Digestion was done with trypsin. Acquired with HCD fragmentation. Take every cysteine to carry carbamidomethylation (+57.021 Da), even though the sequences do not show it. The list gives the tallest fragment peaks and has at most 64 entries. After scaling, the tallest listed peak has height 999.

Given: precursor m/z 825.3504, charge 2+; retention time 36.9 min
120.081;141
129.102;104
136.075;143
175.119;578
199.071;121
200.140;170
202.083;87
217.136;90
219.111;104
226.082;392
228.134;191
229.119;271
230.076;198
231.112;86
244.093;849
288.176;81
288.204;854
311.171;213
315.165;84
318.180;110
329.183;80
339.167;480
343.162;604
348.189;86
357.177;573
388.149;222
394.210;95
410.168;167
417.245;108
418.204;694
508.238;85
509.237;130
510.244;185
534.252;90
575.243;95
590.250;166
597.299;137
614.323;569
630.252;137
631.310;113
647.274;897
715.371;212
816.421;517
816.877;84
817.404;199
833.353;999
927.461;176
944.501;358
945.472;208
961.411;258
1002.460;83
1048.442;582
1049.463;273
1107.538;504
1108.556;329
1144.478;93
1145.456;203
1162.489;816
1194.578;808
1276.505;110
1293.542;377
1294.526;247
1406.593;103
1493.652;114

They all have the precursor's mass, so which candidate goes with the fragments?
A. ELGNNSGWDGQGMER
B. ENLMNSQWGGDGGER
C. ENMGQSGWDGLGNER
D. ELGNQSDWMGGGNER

Answer: B

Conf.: secure, 99%
Fragment annotation:
175.119 y1
200.140 internal NL-CO
202.083 internal NS
226.082 b2-H2O
228.134 internal NL
230.076 internal GGD
244.093 b2
329.183 a3
339.167 b3-H2O
357.177 b3
418.204 y4
590.250 y6
630.252 y7-NH3
647.274 y7
833.353 y8
961.411 y9
1048.442 y10
1144.478 y11-H2O
1145.456 y11-NH3
1162.489 y11
1276.505 y12-NH3
Probably co-isolated: IDNLSYQTTPNDLR/2 at m/z 825.41, with b2 229.119, y2 288.204, b3 343.162, y5 614.323, y6 715.371, y7 816.421, y9 1107.538, y10 1194.578